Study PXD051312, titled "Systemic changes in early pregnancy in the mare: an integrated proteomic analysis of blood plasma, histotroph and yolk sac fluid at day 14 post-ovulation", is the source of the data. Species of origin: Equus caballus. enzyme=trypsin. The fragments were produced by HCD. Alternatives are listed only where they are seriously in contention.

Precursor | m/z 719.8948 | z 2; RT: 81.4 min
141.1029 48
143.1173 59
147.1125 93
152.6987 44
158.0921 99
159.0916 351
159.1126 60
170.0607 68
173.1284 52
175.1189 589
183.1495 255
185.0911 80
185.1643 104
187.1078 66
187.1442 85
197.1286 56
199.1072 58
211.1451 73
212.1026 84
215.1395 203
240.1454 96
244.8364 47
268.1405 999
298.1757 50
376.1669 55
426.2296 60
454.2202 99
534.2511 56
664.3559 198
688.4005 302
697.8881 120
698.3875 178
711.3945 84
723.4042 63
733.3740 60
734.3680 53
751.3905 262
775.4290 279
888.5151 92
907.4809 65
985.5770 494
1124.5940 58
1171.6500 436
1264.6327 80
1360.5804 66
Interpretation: (pyro)-QRWPLSPTTTLR [secure, 99%]
PTMs: cyclisation to pyroglutamate on the N-terminus
Calculated monoisotopic mass: 1437.7728 Da
Mass error: +1.5 ppm
Explained intensity: 78%
Backbone bonds with an ion: 6 of 11
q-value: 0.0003
From protein: Peptidyl arginine deiminase 2 (PADI2, F6ZCA4)
Taxon: Equus caballus
Observed mass: 1437.775 Da
Annotated peaks: y1 = 175.1189, y6 = 688.4005, y7 = 775.4290, y8 = 888.5151, y9 = 985.5770, y10 = 1171.6500, b2 = 268.1405, b3 = 454.2202, b5 = 664.3559, b6 = 751.3905, y1-NH3 = 158.0921, b4-NH3 = 534.2511, b6-H2O = 733.3740, b6-NH3 = 734.3680, a2 = 240.1454, a3 = 426.2296, internal-PL-CO = 183.1495, internal-SP = 185.0911, internal-TL-CO = 187.1442, internal-TL-H2O = 197.1286, internal-PT = 199.1072, internal-PL = 211.1451, internal-TL = 215.1395, internal-PLS = 298.1757, immonium W = 159.0916